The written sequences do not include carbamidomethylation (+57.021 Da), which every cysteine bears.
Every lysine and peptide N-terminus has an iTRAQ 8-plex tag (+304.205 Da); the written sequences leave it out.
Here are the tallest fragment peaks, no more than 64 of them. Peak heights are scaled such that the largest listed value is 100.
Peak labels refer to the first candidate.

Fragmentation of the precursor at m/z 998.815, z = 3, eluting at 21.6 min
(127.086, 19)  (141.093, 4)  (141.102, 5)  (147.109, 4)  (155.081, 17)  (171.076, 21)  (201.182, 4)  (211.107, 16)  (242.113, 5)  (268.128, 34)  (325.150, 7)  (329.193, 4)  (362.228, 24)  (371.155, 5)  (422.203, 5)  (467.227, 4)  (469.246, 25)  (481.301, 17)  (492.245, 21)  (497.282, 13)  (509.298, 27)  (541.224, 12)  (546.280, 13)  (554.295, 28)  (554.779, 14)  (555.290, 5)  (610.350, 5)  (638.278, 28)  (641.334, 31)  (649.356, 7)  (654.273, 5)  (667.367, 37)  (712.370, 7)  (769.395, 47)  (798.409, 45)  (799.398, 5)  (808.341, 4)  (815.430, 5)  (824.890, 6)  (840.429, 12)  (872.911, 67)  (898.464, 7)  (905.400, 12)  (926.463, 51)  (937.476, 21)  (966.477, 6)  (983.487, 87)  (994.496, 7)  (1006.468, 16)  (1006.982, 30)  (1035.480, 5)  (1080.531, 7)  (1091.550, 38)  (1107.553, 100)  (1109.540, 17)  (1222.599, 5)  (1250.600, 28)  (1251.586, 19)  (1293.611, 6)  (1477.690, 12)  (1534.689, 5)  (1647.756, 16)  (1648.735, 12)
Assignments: 127.086 = int. GP-CO, 155.081 = int. GP, 171.076 = int. P[Oxidation]G, 211.107 = int. PP[Oxidation], 242.113 = int. GPS, 268.128 = int. GPP[Oxidation], 325.150 = int. GPP[Oxidation]G, 329.193 = y3, 362.228 = b1, 371.155 = int. PSGE, 469.246 = y11++, 481.301 = a2, 497.282 = y5, 509.298 = b2, 541.224 = int. P[Oxidation]GPSGE, 554.295 = y6, 610.350 = b3, 641.334 = y7, 649.356 = b4-H2O, 667.367 = b4, 712.370 = y8, 769.395 = y9, 798.409 = b5, 840.429 = y10, 872.911 = y20++, 926.463 = b6, 937.476 = y11, 966.477 = b7-NH3, 983.487 = b7, 994.496 = y12, 1006.468 = y23++, 1080.531 = b8, 1107.553 = y13, 1250.600 = b10, 1293.611 = y15, 1477.690 = y17, 1534.689 = y18, 1647.756 = y19
First choice: GFTGMQGPP[Oxidation]GPP[Oxidation]GPSGEP[Oxidation]GPAGASGPAGPR
P(correct): 60%
Also possible: GFTGMQGPP[Oxidation]GPP[Oxidation]GP[Oxidation]SGEPGPAGASGPAGPR - 5%
The doubt is over which residue is modified.
Measured neutral mass: 2993.423 Da

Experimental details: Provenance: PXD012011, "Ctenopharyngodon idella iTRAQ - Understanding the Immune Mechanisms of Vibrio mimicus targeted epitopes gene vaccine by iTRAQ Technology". The sample material stems from Ctenopharyngodon idella. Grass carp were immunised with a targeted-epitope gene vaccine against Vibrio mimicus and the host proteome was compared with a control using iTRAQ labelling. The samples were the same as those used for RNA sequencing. Proteins were subjected to digestion with trypsin. Acquisition instrument: Q Exactive.